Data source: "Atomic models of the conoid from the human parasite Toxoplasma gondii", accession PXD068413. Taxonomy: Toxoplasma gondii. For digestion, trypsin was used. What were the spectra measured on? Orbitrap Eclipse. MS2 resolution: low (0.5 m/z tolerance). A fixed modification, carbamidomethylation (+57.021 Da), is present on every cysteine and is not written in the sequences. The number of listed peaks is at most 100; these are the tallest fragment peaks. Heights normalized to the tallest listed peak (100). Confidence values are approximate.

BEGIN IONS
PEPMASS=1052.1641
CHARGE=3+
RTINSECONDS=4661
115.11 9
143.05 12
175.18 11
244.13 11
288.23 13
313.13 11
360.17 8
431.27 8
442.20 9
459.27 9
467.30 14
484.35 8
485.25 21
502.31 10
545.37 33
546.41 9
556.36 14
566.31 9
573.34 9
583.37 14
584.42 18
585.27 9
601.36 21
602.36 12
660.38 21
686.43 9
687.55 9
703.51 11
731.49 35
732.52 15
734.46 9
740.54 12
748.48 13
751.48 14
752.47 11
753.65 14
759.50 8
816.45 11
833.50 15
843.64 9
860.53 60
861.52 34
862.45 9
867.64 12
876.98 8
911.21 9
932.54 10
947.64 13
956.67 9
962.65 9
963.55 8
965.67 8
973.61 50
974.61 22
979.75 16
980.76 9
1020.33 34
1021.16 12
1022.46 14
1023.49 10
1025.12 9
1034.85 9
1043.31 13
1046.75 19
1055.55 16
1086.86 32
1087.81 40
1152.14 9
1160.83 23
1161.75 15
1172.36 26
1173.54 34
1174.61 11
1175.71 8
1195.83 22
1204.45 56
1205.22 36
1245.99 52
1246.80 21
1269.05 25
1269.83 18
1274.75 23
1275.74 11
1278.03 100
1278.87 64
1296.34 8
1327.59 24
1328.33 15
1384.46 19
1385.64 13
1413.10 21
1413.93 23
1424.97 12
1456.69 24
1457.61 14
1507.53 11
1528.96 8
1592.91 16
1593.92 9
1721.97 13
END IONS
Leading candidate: AATSGNVFSFAGSHVEGNM[Oxidation]TSLIEADQEIR [99%]
Modified residues: oxidation on M19
Precursor mass error: +1.0 ppm
Bond coverage: 21 of 29
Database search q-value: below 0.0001
Protein's organism: Toxoplasma gondii
Neutral mass: 3153.470 Da
Order not fixed by the main ion series: A1-T3, F10-S13, G17-N18, S21-L22, Q27-E28
Assigned peaks:
y23^2+	1278.03
y7	860.53
y22^2+	1204.45
y8	973.61
y6	731.49
y10	1173.54
y4	545.37
y9 or y20^2+	1086.86
y11	1274.75
y21^2+	1160.83
y8 isotope	974.61
y5	660.38
b6-17	485.25
b7	601.36
y26^2+	1413.10
y25^2+	1384.46
y14	1592.91
y17^2+	979.75
y6 isotope	732.52
b7-18	583.37
y2	288.23
b8	748.48
y15	1721.97
b18^2+	867.64
y10 isotope	1174.61
y1	175.18
b3	244.13
y11 isotope	1275.74
b6	502.31
y14 isotope	1593.92
y4 isotope	546.41
y16^2+	911.21
a2	115.11
b6-18	484.35
y13-18^2+	759.50